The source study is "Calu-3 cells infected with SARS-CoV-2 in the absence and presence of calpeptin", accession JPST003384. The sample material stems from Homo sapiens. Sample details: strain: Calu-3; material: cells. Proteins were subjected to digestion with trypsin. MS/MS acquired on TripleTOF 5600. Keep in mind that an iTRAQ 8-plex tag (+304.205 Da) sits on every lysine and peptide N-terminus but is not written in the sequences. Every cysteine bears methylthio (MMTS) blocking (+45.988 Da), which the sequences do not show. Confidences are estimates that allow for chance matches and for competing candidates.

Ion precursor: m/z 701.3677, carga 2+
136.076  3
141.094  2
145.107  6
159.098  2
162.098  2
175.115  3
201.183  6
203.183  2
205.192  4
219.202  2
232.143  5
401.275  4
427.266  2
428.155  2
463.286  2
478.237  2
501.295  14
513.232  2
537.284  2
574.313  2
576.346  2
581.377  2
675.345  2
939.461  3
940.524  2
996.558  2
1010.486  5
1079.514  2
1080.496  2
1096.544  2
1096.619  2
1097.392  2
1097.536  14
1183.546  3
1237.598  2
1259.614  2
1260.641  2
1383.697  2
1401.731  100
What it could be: {"SATYVNTEGR": "90%"}
Molecular formula: C52[13C]7H96N17[15N]O21; Mass error: +0.4 ppm; Cleavages seen: 5 of 9; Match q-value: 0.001; Source protein: NADH-ubiquinone oxidoreductase 75 kDa subunit, mitochondrial (NDUFS1, P28331); Protein positions: 593-602; Protein's organism: Homo sapiens; Order not fixed by the main ion series: T3-Y4, V5-N6, T7-E8, G9-R10
Fragment annotation: 1401.731 is precursor, 232.143 is y2, 1010.486 is y9, 136.076 is Y immonium, 939.461 is y8, 463.286 is b2, 675.345 is y6, 940.524 is b6